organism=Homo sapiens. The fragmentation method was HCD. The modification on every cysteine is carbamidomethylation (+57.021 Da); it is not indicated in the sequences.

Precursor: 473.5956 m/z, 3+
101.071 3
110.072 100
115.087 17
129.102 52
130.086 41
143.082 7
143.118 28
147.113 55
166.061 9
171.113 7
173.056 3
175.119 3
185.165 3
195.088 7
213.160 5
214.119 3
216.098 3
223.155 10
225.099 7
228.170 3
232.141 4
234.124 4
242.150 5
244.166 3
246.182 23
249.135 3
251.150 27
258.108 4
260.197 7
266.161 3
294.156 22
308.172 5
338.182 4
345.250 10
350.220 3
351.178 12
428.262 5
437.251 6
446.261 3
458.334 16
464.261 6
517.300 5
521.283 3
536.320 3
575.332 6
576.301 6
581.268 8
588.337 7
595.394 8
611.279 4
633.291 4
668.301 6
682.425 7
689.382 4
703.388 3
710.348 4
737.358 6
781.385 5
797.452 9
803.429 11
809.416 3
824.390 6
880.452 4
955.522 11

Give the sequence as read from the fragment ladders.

The precursor, m/z 473.5956 with charge state 3+, has neutral mass 1417.765 Da.

y-ion series, C-terminus onward, starting at 19.018 (water plus a proton):
y1 147.113: +128.095 = K
y2 246.182: +99.069 = V
y3 345.250: +99.068 = V
y4 458.334: +113.084 = L/I
y5 595.394: +137.060 = H
y6 682.425: +87.031 = S
y7 797.452: +115.027 = D
y9 955.522: +158.070 = perhaps A + S, or G + T (order unknown)
MH+ minus the last y ion: 463.25 = a gap (residues unknown)

In the b series, reading runs from the N-terminus and begins at a proton (1.007):
b2 294.156: +293.149 = perhaps H + R (order unknown)
b3 351.178: +57.022 = G
b4 464.261: +113.083 = L/I
b5 521.283: +57.022 = G
b7 737.358: +216.075 = perhaps D + T, or E + S (order unknown)
b8 824.390: +87.032 = S

Given the precursor mass, the b ion at 521.283 and the y ion at 797.452 break bonds that are 101.04 apart: T

The steps fix [293.149 Da]GLGTDSHLVVK, where a mass stands for residues that they leave open. L = Leu or Ile.

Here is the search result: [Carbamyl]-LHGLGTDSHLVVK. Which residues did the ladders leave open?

- [Carbamyl]-LH: calculated 293.149, observed 293.149
Whole peptide: calculated 1417.768 Da, measured 1417.765.

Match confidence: very strong, 99%
Fragment annotation: 110.072 Imm-H | 129.102 a1 | 130.086 y1-NH3 | 143.118 int. GL-CO | 147.113 y1 | 171.113 int. GL | 185.165 int. LV-CO | 195.088 int. HG | 213.160 int. LV | 223.155 int. HL-CO | 225.099 int. SH | 228.170 y2-H2O | 246.182 y2 | 251.150 int. HL | 266.161 a2 | 294.156 b2 | 308.172 int. HGL | 338.182 int. SHL | 345.250 y3 | 350.220 int. HLV | 351.178 b3 | 437.251 int. SHLV | 458.334 y4 | 464.261 b4 | 521.283 b5 | 595.394 y5 | 682.425 y6 | 737.358 b7 | 797.452 y7 | 824.390 b8 | 955.522 y9